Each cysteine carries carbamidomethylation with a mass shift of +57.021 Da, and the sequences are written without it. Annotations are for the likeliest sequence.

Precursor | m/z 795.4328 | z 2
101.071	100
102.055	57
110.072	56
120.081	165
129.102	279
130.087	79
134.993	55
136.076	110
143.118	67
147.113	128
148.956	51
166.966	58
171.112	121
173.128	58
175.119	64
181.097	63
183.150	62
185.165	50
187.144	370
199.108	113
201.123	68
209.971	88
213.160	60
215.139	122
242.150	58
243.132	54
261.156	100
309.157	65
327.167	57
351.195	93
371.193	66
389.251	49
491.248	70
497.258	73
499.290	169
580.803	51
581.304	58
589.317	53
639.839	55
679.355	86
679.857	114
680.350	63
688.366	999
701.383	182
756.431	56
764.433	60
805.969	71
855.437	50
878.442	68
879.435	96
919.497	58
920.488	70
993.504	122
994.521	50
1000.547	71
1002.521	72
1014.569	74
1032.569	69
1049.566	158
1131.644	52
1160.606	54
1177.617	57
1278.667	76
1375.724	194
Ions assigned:
y1 147.113
y2 261.156
y3 389.251
y6 764.433
y9 1049.566
y10 1177.617
y10²⁺ 589.317
y11 1278.667
y11²⁺ 639.839
y12 1375.724
y12²⁺ 688.366
b2 215.139
y1-H2O 129.102
y1-NH3 130.087
y10-NH3 1160.606
y10-NH3²⁺ 580.803
y12-H2O²⁺ 679.355
y12-NH3²⁺ 679.857
a2 187.144
int GI-CO 143.118
int GI 171.112
int PT-H2O 181.097
int PT 199.108
int PTQ-H2O 309.157
int PTQ 327.167
imm Q 101.071
imm F 120.081
y10-NH3²⁺ 13C 581.304
Top candidate: TLPTQGIDDFLKNK
Reliability: confident
Modifications: none; Molecular formula: C71H116N18O23; Monoisotopic mass: 1588.8461 Da; From protein: Cytochrome P450 4F11 (CYP4F11, Q9HBI6); Residues: 277-290; Protein's organism: Homo sapiens

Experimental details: The origin of the sample is Homo sapiens. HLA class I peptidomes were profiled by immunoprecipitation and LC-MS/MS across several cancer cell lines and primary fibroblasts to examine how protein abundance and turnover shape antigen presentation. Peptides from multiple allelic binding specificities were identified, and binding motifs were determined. Sample details: strain: HCC1937; material: cells; extract: HLA class I bound peptides (immunoprecipitation); method: Q Exactive. Tandem mass spectra were obtained by HCD.